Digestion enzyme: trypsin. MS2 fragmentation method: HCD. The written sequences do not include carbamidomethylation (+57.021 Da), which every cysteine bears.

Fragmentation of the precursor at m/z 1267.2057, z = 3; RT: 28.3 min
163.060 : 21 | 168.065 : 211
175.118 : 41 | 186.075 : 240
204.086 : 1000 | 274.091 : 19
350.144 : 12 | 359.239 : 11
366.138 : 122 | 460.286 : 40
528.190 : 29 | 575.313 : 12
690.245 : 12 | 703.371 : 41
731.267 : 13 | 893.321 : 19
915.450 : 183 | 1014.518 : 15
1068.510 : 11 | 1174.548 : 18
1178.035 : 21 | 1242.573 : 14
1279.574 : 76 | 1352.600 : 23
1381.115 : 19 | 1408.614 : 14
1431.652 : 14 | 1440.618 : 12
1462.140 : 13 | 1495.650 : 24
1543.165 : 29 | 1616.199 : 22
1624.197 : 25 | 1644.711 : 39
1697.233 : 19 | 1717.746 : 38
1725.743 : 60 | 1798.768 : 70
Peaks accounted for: {"HexNAc-2H2O oxonium": 168.065, "y1": 175.118, "HexNAc-H2O oxonium": 186.075, "HexNAc oxonium": 204.086, "y3": 359.239, "HexHexNAc oxonium": 366.138, "y4": 460.286, "Hex2HexNAc oxonium": 528.190, "y5": 575.313, "y6": 703.371, "y8": 915.450, "y9": 1014.518, "y10": 1174.548, "Y0++": 1178.035, "Y1++": 1279.574, "Y1+Fuc++": 1352.600, "Y2++": 1381.115, "y12": 1408.614, "y13-CH4SO": 1431.652, "b13": 1440.618, "Y3++": 1462.140, "y13": 1495.650, "Y4++": 1543.165, "Y5++": 1624.197}
Top hit: GLTFQQN[Glycan:HexNAc4Hex3Fuc1]ASSM[Oxidation]CVPDQDTAIR
Probability: 90%
Modifications: an N-glycan of composition HexNAc4Hex3Fuc1 on N7 and oxidation on M11; Calculated mass: 3798.5970 Da; Mass error: -0.4 ppm; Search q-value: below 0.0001; Observed mass: 3798.595 Da; Residues whose order the peaks leave open: G1-A8, S10-M11, P14-D15, A19-I20